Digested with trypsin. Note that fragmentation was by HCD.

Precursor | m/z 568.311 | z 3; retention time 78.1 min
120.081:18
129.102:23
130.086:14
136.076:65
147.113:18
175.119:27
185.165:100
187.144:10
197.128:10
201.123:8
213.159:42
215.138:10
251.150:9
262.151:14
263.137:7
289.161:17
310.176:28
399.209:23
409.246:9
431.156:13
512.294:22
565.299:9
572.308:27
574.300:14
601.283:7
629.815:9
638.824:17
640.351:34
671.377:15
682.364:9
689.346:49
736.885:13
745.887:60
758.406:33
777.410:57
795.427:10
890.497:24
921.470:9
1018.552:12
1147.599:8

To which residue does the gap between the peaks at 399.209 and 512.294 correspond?
A residue mass of 113.084, that of leucine or isoleucine (L/I), matches the observed gap of 113.085.

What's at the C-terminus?
Arginine, R.

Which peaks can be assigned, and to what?
mz,ion
175.119,y1 +R
262.151,y2 +S
399.209,y3 +H
512.294,y4 +L
640.351,y5 +Q
777.410,y6 +H
890.497,y7 +L
1018.552,y8 +Q
1147.599,y9 +E
574.300,y9(2+)
638.824,y10(2+) +Q[Deamidated]
689.346,y11(2+) +T
745.887,y12(2+) +L
795.427,y13(2+) +V
213.159,b2 +LV
565.299,y9-18(2+)
629.815,y10-18(2+)
736.885,y12-18(2+)
185.165,a2
187.144,LT-28 internal
197.128,LT-18 internal
215.138,LT internal
251.150,LH internal

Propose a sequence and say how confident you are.
1. LVLTQ[Deamidated]EQLHQLHSR (0.99)

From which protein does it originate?
Dynactin subunit 1 (DCTN1, Q14203), residues 1262 to 1275.

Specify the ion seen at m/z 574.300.
At m/z 574.300: y9(2+), corresponding to the last 9 residues (EQLHQLHSR), charge 2+.